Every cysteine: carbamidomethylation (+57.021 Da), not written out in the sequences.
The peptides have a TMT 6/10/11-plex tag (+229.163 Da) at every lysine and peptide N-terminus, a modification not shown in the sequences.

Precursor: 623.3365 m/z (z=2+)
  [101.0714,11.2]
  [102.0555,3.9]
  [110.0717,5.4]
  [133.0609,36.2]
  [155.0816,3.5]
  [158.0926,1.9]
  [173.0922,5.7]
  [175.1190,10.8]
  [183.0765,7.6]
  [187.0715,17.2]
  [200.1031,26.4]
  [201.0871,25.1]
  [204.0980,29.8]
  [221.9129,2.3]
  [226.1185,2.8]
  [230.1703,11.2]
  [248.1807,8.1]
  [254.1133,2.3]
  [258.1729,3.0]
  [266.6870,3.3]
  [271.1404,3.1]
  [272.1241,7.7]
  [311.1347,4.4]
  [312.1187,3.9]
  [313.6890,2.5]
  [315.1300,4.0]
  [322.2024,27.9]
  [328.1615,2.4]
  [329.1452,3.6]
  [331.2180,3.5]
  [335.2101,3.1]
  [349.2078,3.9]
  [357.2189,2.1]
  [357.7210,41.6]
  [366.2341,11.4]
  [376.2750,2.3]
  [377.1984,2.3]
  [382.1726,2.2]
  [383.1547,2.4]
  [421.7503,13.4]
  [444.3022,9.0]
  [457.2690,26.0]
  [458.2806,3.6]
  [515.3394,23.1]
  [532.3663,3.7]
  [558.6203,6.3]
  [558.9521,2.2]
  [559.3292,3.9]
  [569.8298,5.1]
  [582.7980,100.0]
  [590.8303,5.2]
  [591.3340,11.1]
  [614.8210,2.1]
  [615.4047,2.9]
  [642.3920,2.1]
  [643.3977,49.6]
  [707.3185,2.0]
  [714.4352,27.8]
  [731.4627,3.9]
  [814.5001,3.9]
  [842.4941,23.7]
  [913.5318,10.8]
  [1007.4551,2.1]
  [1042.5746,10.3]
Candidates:
- TLAQAQAEAN (99%)
Modifications: only the fixed ones
Elemental formula: C49[13C]4H89N14[15N]O19
Calculated mass: 1244.6564 Da
Mass error: +1.7 ppm
Intensity explained: 43%
Bond coverage: 9 of 9
Neutral mass: 1244.658 Da
Cleavage: one end was not made by the enzyme
Order taken from the database: none
Peak assignments: imm(Q) = 101.0714, imm(E) = 102.0555, y1 = 133.0609, y2-NH3 = 187.0715, y2 = 204.0980, intact tag = 230.1703, int(AEA-H2O) = 254.1133, int(AQA) = 271.1404, int(AEA) = 272.1241, int(QAE-H2O) = 311.1347, y3-H2O = 315.1300, int(QAQ) = 328.1615, int(QAE) = 329.1452, b1 = 331.2180, b2 = 444.3022, b3 = 515.3394, precursor-NH3 2+ = 614.8210, a4 = 615.4047, b4 = 643.3977, b5 = 714.4352, a6 = 814.5001, b6 = 842.4941, b7 = 913.5318, b8 = 1042.5746

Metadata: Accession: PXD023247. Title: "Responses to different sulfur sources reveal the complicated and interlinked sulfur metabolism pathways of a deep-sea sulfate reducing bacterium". The specimen is from Oceanidesulfovibrio marinus. Sample conditions: run type: fraction series; strain: CS1; material: cells. Proteins were proteolysed with trypsin. Spectra were acquired by HCD fragmentation; the instrument was Q Exactive Plus.